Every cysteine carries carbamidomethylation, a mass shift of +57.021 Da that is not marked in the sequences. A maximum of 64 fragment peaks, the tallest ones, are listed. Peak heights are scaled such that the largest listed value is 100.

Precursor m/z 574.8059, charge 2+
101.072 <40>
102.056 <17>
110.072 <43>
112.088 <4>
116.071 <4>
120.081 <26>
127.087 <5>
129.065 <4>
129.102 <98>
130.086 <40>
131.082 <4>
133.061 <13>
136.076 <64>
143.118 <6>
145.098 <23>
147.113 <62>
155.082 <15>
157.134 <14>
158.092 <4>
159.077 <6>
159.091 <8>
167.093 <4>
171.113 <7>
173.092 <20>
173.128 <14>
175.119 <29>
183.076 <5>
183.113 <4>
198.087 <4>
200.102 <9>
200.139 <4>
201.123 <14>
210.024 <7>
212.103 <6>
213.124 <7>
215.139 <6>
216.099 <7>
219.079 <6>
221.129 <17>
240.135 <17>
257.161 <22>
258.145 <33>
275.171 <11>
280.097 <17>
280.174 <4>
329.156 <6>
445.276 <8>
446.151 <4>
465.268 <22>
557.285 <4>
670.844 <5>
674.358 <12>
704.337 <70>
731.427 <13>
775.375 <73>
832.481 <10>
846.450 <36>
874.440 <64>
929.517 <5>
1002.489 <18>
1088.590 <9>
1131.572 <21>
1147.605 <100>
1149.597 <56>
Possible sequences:
- RGDLFDAVQK: 0.99
Modified residues: none; Elemental formula: C50H81N15O16; Calculated mass: 1147.5986 Da; Mass error: -1.2 ppm; Backbone bonds with an ion: 5 of 9; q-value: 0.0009; Residues the ladder does not order: R1-D3, L4-D6
Fragment matches:
101.072	imm Q
112.088	imm R-NH3
120.081	imm F
129.102	y1-H2O
130.086	y1-NH3
147.113	y1
257.161	y2-H2O
258.145	y2-NH3
275.171	y2
329.156	b3
445.276	y4
704.337	b6
775.375	b7
846.450	a8
874.440	b8
1002.489	b9

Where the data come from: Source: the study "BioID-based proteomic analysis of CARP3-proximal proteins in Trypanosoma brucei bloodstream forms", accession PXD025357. The sample was taken from Trypanosoma brucei. Experimental condition: material: cells; time: bloodstream form. Digestion enzyme: trypsin. Instrument used: Q Exactive. Note that fragments of known charge are reported as if singly charged.